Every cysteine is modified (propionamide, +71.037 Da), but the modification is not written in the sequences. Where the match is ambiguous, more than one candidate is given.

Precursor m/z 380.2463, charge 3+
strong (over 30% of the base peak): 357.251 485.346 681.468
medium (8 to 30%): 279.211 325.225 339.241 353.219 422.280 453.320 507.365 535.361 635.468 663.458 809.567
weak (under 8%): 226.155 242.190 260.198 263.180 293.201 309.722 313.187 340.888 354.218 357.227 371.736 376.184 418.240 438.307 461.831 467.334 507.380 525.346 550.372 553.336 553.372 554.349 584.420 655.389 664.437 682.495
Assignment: TDIKPVKPIK
Confidence in the match: secure
Also possible: none in contention
Chemical formula: C53H95N13O14
Calculated mass: 1137.7121 Da
Intensity explained: 70%
Bonds covered: 7 of 9
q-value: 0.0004
From protein: Microtubule-associated protein 6 (MAP6, Q96JE9)
Protein positions: 309-318
Protein's organism: Homo sapiens
Precursor neutral mass: 1137.717 Da
What each peak is: y6 at 681.468, y3 at 357.251, y4 at 485.346, y7 at 809.567, internal KPV at 325.225, y3-H2O at 339.241, internal PVKP at 422.280, y8-NH3^2 at 453.320, internal PVKPI at 535.361, internal KP at 226.155, y6-NH3 at 664.437, y5 at 584.420, y8^2 at 461.831, y4-H2O at 467.334, y2 at 260.198, internal IKPV at 438.307

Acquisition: The sample was taken from Homo sapiens. Cleaved with trypsin. Run on timsTOF Pro.